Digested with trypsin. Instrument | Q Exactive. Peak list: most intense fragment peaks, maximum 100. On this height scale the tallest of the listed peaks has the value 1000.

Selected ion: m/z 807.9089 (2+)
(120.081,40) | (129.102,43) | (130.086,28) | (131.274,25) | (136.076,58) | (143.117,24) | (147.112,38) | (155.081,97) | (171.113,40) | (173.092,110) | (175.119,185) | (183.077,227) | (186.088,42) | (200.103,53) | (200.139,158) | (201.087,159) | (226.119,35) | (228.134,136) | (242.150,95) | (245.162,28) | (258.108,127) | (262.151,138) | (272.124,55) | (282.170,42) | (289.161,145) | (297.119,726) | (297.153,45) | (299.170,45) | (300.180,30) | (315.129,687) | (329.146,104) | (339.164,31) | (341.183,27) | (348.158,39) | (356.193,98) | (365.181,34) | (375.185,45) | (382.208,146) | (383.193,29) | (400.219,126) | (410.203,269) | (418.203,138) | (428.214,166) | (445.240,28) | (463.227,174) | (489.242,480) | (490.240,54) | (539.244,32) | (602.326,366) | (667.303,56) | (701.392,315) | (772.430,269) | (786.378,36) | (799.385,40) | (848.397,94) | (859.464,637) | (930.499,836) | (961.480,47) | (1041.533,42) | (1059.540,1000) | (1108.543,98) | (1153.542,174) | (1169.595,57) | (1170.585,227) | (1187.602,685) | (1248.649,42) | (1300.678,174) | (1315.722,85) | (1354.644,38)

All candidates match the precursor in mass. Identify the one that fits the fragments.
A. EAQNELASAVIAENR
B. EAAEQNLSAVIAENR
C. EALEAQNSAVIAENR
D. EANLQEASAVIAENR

D

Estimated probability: 99%
Explained peaks:
internal-AV-CO	143.12
internal-AV	171.11
a2	173.09
y1	175.12
b2-H2O	183.08
internal-AN	186.09
internal-NL-CO	200.14
b2	201.09
internal-NL	228.13
internal-LQ	242.15
internal-QE	258.11
y2	289.16
b3-H2O	297.12
internal-ANL	299.17
b3	315.13
internal-QEA	329.15
internal-NLQ	356.19
a4	400.22
b4-H2O	410.20
y3	418.20
b4	428.21
y4	489.24
b5-NH3	539.24
y5	602.33
b6-H2O	667.30
y6	701.39
y7	772.43
y8	859.46
y9	930.50
y10-H2O	1041.53
y10	1059.54
y11-H2O	1169.60
y11-NH3	1170.59
y11	1187.60
y12	1300.68